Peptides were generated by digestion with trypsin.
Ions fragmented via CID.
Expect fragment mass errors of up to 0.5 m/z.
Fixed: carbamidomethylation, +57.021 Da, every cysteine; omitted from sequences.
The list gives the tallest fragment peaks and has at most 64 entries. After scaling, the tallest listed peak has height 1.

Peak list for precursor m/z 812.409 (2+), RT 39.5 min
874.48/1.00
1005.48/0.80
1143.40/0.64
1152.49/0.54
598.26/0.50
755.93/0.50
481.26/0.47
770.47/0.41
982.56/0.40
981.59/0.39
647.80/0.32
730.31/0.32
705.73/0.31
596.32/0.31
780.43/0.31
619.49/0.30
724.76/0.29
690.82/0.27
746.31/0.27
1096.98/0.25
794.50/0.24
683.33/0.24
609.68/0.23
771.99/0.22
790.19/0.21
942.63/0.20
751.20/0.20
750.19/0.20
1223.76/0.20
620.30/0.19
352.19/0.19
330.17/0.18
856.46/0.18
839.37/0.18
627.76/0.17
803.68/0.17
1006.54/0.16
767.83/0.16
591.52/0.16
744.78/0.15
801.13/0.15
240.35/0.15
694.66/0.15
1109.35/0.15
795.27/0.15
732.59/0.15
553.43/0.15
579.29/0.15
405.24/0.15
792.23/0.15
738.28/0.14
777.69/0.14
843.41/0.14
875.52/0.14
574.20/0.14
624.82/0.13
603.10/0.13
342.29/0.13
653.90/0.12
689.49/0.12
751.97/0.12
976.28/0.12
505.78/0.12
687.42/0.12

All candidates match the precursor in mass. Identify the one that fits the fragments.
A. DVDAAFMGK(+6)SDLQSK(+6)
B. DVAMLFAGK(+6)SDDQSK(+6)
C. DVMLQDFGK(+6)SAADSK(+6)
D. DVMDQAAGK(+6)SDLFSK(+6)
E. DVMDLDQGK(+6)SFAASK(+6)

A, namely DVDAAFMGK(+6)SDLQSK(+6). Counting the matched b and y ions gives 14 for A, 3 for B, 2 for C, 3 for D and 6 for E.

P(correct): 99%
Annotation: 330.17 b3 | 481.26 y4 | 579.29 y5-NH3 | 596.32 y5 | 647.80 y12 2+ | 683.33 y6 | 705.73 y13 2+ | 750.19 b7 | 856.46 y8-H2O | 874.48 y8 | 875.52 y8 M+1 | 1005.48 y9 | 1006.54 y9 M+1 | 1143.40 b11 | 1152.49 y10 | 1223.76 y11